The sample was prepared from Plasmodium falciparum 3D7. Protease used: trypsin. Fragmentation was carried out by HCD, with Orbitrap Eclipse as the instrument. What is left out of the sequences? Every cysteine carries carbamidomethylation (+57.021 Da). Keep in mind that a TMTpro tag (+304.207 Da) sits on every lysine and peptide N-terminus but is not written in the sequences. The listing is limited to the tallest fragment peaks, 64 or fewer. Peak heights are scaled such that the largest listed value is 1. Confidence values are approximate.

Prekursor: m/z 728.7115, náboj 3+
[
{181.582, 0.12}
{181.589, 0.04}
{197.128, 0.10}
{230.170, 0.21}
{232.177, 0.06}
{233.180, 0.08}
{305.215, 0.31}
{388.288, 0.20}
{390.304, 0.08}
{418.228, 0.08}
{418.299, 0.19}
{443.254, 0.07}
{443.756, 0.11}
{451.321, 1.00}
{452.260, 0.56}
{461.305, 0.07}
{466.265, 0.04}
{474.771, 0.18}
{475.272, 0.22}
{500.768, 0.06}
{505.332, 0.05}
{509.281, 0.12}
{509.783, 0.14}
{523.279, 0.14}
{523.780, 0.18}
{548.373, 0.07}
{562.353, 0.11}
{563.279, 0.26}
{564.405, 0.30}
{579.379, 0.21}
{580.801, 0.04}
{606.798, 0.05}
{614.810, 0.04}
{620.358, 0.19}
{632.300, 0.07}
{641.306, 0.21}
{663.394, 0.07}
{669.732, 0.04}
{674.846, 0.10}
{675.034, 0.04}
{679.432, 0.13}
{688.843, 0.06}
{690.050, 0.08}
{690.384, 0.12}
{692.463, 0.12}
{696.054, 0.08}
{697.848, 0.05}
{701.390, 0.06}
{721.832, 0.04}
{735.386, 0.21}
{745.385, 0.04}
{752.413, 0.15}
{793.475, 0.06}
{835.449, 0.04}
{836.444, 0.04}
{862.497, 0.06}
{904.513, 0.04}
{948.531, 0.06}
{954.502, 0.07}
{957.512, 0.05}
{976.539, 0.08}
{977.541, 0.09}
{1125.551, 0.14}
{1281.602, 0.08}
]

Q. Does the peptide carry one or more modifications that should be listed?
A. Yes, this peptide has phosphorylation on S8.

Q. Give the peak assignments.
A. 451.321 [y1]; 579.379 [y2]; 692.463 [y3]; 1125.551 [b6]; 563.279 [b6^2+]; 606.798 [b7^2+]; 701.390 [b3-NH3]; 1281.602 [b8-H3PO4]; 641.306 [b8-H3PO4^2+]; 697.848 [b9-H3PO4^2+]; 696.054 [p-H3PO4^3+]; 305.215 [tag ion]

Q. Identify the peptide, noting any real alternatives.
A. REQYEDSS(ph)IIQK - 90%; REQYEDS(ph)SIIQK - 5%

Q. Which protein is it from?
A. Uncharacterized protein (PF3D7_0910200, Q8I350), residues 2863 to 2874.

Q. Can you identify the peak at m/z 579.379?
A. Peak at m/z 579.379, assigned y2: the last 2 residues (QK), charge 1+.

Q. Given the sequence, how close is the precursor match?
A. The theoretical m/z is 728.7113, which gives an error of +0.3 ppm.